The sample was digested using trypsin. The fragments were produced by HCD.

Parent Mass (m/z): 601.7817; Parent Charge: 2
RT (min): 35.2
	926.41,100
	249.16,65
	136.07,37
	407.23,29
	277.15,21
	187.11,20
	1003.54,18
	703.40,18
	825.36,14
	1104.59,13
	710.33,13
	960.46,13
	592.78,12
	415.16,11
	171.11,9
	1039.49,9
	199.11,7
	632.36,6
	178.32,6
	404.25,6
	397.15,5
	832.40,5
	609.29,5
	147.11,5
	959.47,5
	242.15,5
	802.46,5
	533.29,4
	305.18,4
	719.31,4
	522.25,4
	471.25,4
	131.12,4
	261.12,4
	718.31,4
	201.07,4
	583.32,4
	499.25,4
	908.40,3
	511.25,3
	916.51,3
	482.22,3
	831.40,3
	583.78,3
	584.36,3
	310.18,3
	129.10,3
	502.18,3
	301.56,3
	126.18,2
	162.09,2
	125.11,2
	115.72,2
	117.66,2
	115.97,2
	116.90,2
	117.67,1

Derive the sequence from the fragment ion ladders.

The precursor at m/z 601.7817 with charge 2+ has a neutral mass of 1201.549 Da.

y series, reading in from the C-terminus, initial value water plus a proton (19.018):
y1 147.11: +128.09 = K
y2 310.18: +163.07 = Y
y3 407.23: +97.05 = P
y4 522.25: +115.02 = D
y5 609.29: +87.04 = S
y6 710.33: +101.04 = T
y7 825.36: +115.03 = D
y8 926.41: +101.05 = T
y9 1039.49: +113.08 = L/I
Delta (MH+ - last y): 163.07 = Y

For the matched peptide, YLTDTSDPYK, the calculated mass is 1201.550 Da. The ladders do not distinguish L from I.

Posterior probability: 99%
Identified fragments:
- 147.11: y1
- 310.18: y2
- 407.23: y3
- 522.25: y4
- 609.29: y5
- 710.33: y6
- 825.36: y7
- 926.41: y8
- 1039.49: y9
- 277.15: b2
- 129.10: y1-H2O
- 908.40: y8-H2O
- 511.25: y9-H2O^2
- 249.16: a2
- 592.78: precursor-H2O^2
- 261.12: internal PY
- 136.07: immonium Y